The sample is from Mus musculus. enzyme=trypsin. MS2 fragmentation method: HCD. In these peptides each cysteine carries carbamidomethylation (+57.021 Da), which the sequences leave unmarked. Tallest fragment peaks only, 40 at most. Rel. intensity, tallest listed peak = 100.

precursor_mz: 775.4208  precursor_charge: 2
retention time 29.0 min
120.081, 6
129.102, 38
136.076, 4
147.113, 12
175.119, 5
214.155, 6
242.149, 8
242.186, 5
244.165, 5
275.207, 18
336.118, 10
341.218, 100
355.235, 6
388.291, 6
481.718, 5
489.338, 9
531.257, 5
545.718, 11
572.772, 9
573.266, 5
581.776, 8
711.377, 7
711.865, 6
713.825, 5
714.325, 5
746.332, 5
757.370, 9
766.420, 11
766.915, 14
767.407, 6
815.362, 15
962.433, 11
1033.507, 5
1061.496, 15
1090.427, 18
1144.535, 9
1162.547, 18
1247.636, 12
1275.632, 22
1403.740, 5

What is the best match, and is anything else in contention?
RTNAENEFVTIKK
Estimated confidence: 99%

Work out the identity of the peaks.
imm. F (120.081), y1-H2O (129.102), y1 (147.113), int(IK) (242.186), y2 (275.207), y3 (388.291), b8 2+ (481.718), y4 (489.338), b9 2+ (531.257), b10-H2O 2+ (572.772), b10-NH3 2+ (573.266), b10 2+ (581.776), prec-H2O 2+ (766.420), prec-H2O 2+ iso1 (766.915), b7 (815.362), b8 (962.433), a9 (1033.507), b9 (1061.496), b10-H2O (1144.535), b10 (1162.547), a11 (1247.636), b11 (1275.632)

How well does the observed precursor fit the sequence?
Calculated m/z: 775.4203; error: +0.7 ppm.

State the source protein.
Keratin, type II cytoskeletal 1 (Krt1, P04104), residues 285 to 297; number of other genes with the same peptide: 1.